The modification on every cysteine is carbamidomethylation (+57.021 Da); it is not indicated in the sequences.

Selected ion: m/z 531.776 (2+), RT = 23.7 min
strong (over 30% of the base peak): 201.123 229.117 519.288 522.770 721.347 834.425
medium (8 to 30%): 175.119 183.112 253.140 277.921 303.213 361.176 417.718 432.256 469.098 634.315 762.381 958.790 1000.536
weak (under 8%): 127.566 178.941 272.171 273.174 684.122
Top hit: EVLSDSEKR, probability 99%
Mods: none | Molecular formula: C43H75N13O18 | Calculated monoisotopic mass: 1061.5353 Da | Share of listed intensity explained: 79% | Protein match: DnaJ homolog subfamily B member 11 (DNAJB11, Q9UBS4) | Taxon: Homo sapiens | Measured neutral mass: 1061.537 Da
Marked peaks: 175.12 = y1, 303.21 = y2, 432.26 = y3, 519.29 = y4, 634.32 = y5, 721.35 = y6, 361.18 = y6^2+, 834.43 = y7, 417.72 = y7^2+, 229.12 = b2, 201.12 = a2, 522.77 = parent-H2O^2+

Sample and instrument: The biological material was derived from Homo sapiens. Fragmentation: HCD.